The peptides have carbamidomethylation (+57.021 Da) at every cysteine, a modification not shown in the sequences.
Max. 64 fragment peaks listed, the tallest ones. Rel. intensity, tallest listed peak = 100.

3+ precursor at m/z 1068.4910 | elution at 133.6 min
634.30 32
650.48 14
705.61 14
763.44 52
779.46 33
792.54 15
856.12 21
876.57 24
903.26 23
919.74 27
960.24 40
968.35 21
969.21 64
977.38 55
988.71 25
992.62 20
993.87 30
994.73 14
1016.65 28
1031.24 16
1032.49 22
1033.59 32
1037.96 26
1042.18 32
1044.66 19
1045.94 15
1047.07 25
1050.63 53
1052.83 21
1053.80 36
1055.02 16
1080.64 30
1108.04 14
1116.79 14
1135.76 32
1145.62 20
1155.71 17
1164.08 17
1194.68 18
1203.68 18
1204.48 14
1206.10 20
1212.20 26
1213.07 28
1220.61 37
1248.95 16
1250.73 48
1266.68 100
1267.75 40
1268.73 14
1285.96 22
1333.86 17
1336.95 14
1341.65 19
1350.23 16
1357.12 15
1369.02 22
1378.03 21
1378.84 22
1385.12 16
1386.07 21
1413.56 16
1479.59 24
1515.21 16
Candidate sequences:
1) NLGIHVASPVFDGAN[+0.9840]DDDVWSTIEEAGM[+15.9949]AR (0.75)
2) NLGIHVASPVFDGAN[+0.9840]DDDVW[+15.9949]STIEEAGMAR (0.05)
The doubt is over which residue is modified.
Protein: DNA-directed RNA polymerase subunit beta (rpoB, A6QEJ4); Position in protein: 982-1011; Observed mass: 3202.451 Da
Matched peaks (first sequence):
634.30 32 ?
650.48 14 y6
705.61 14 b7
763.44 52 ?
779.46 33 y7
792.54 15 b8
856.12 21 y15^2
876.57 24 ?
903.26 23 ?
919.74 27 ?
960.24 40 ?
968.35 21 ?
969.21 64 ?
977.38 55 y18^2
988.71 25 b10
992.62 20 ?
993.87 30 ?
994.73 14 ?
1016.65 28 ?
1031.24 16 ?
1032.49 22 ?
1033.59 32 ?
1037.96 26 ?
1042.18 32 ?
1044.66 19 ?
1045.94 15 ?
1047.07 25 ?
1050.63 53 ?
1052.83 21 ?
1053.80 36 b20-H2O^2
1055.02 16 ?
1080.64 30 y10
1108.04 14 ?
1116.79 14 ?
1135.76 32 b11
1145.62 20 ?
1155.71 17 ?
1164.08 17 ?
1194.68 18 ?
1203.68 18 ?
1204.48 14 ?
1206.10 20 ?
1212.20 26 ?
1213.07 28 ?
1220.61 37 ?
1248.95 16 ?
1250.73 48 b12
1266.68 100 y11
1267.75 40 y11 M+1
1268.73 14 ?
1285.96 22 y24^2
1333.86 17 ?
1336.95 14 ?
1341.65 19 ?
1350.23 16 ?
1357.12 15 ?
1369.02 22 ?
1378.03 21 b26^2
1378.84 22 b14
1385.12 16 ?
1386.07 21 ?
1413.56 16 ?
1479.59 24 ?
1515.21 16 b29^2

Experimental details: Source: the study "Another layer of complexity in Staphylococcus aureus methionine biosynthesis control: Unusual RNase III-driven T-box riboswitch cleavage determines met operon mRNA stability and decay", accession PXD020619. This sample is of Staphylococcus aureus subsp. aureus str. Newman origin. Experimental condition: strain: Newman; material: cells; medium: chemically defined medium without methionine; treatment: methionine addition after methionine deprivation; dose: 10 mM methionine; time: 240 min after methionine addition; method: Orbitrap Elite, label-free. The protease used was trypsin. These are CID spectra. Fragment m/z values are accurate only to about 0.5.